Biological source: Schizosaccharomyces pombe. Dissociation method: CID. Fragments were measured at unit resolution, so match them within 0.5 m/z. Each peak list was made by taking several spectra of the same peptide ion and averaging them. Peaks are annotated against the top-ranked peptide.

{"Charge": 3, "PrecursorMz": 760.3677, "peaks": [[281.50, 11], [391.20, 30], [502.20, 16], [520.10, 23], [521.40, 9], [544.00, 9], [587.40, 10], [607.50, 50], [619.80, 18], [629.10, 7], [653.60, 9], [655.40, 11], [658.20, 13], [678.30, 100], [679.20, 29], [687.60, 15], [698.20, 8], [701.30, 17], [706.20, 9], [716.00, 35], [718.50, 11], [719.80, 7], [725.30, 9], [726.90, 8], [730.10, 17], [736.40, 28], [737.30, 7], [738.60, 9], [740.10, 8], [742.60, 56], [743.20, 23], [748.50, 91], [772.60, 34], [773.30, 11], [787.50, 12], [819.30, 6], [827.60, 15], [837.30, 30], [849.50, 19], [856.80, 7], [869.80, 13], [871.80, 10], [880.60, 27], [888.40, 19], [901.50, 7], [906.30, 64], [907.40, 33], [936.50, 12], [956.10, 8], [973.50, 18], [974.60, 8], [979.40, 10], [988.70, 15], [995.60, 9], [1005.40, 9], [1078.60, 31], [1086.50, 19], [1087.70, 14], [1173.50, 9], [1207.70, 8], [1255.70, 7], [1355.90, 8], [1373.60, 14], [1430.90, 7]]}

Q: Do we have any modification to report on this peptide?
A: None.

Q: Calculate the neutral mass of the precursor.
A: It is 2278.081 Da, since (m/z − 1.00728) × 3 gives that value.

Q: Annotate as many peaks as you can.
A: y3 at 391.20; y4-H2O at 502.20; y4 at 520.10; b11++ at 544.00; b12++ at 587.40; y5 at 607.50; b13-H2O++ at 629.10; b7 at 658.20; b14-H2O++ at 678.30; b14++ at 687.60; b15++ at 716.00; y6 at 736.40; y6 13C at 737.30; b16++ at 772.60; b8 at 787.50; b17++ at 837.30; y7 at 849.50; b18++ at 880.60; y8-H2O at 888.40; y8 at 906.30; y8 13C at 907.40; b10 at 973.50; b10 13C at 974.60; b20++ at 988.70; y19-H2O++ at 995.60; y9 at 1005.40; b11 at 1086.50; b11 13C at 1087.70; b12 at 1173.50; b14 at 1373.60; b15 at 1430.90

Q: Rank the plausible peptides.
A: SPSASDIESVLSTVGIESESER (confident, 99%)